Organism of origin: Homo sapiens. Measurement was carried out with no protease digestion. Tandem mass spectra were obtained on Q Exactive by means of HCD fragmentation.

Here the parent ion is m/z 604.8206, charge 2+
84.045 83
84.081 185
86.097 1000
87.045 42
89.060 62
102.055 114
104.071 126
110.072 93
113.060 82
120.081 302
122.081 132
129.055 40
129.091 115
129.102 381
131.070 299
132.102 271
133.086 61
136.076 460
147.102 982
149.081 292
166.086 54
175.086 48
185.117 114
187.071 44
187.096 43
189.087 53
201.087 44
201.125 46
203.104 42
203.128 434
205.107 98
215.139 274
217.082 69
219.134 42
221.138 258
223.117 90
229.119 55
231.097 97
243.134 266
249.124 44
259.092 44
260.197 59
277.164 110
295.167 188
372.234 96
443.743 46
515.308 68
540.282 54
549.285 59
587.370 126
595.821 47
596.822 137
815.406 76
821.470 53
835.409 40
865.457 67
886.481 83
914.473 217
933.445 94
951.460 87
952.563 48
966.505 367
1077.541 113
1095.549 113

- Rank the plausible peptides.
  {"IETWREVYL": "99%"}

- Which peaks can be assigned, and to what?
  imm(E-H2O) at 84.05; imm(L/I) at 86.10; imm(E) at 102.06; y1 at 132.10; imm(Y) at 136.08; a2 at 215.14; b2 at 243.13; y2 at 295.17; b6 at 815.41; y6 at 865.46; a7 at 886.48; b7 at 914.47; y7 at 966.51; b8 at 1077.54; y8 at 1095.55

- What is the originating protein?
  5'-AMP-activated protein kinase subunit gamma-1 (PRKAG1, P54619), residues 114 to 122.

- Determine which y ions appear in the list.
  y1, y2, y6, y7 and y8.

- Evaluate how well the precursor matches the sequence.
  Taking 604.8191 as the calculated m/z, the error equals +2.4 ppm.